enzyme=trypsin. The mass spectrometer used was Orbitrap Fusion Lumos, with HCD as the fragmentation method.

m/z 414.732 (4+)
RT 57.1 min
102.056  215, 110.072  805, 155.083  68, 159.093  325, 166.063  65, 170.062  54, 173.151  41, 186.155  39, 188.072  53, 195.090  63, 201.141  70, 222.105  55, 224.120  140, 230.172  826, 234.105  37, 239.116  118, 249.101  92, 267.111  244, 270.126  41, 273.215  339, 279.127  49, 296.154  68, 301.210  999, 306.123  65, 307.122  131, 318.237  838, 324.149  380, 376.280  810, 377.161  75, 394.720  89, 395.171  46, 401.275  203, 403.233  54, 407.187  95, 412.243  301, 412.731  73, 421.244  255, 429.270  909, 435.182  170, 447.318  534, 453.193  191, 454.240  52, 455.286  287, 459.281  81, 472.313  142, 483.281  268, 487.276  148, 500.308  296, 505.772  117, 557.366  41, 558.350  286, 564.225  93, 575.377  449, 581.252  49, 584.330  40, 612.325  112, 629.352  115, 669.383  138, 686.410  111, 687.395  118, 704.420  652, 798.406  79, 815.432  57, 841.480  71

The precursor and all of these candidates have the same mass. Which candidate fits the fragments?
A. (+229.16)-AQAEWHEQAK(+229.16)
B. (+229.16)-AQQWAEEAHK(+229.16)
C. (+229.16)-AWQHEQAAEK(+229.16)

Option A: (+229.16)-AQAEWHEQAK(+229.16).

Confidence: high, 99%
Ion assignments: 376.28 (y1 +K(+229.16)), 447.32 (y2 +A), 575.38 (y3 +Q), 704.42 (y4 +E), 841.48 (y5 +H), 421.24 (y5(2+)), 301.21 (b1 +(+229.16)-A), 429.27 (b2 +Q), 500.31 (b3 +A), 629.35 (b4 +E), 815.43 (b5 +W), 557.37 (y3-18), 558.35 (y3-17), 686.41 (y4-18), 687.40 (y4-17), 412.73 (y5-17(2+)), 505.77 (y6-17(2+)), 412.24 (b2-17), 483.28 (b3-17), 612.33 (b4-17), 798.41 (b5-17), 273.22 (a1), 401.28 (a2), 472.31 (a3), 239.12 (internal HE-28), 249.10 (internal HE-18), 267.11 (internal HE), 296.15 (internal WH-28), 324.15 (internal WH), 377.16 (internal HEQ-18), 395.17 (internal HEQ), 435.18 (internal EWH-18), 453.19 (internal EWH), 581.25 (internal WHEQ), 102.06 (Imm-E), 110.07 (Imm-H), 159.09 (Imm-W), 230.17 (cleaved tag)